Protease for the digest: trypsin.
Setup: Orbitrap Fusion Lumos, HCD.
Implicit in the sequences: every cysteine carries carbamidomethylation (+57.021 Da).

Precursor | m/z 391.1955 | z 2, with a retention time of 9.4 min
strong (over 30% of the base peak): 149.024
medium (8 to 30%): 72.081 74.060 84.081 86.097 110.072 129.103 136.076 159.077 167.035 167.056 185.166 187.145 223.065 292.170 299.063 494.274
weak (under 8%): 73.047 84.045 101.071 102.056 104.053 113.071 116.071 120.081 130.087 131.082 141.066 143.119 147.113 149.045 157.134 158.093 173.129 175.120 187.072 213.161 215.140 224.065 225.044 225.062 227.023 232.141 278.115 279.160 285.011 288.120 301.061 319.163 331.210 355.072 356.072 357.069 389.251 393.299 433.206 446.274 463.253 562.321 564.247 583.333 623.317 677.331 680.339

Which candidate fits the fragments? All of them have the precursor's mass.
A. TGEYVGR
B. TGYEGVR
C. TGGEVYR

Candidate A. Totals of matched b and y ions: 8 for A, 5 for B and 4 for C.

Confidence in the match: confident, 99%
Marked peaks: y1+ at 175.12 | y2+ at 232.14 | y3+ at 331.21 | y4+ at 494.27 | y5+ at 623.32 | y6+ at 680.34 | b2+ at 159.08 | b3+ at 288.12 | y1-NH3+ at 158.09 | b2-H2O+ at 141.07 | a1+ at 74.06 | a2+ at 131.08 | Imm-V at 72.08 | Imm-E-H2O at 84.05 | Imm-E at 102.06 | Imm-Y at 136.08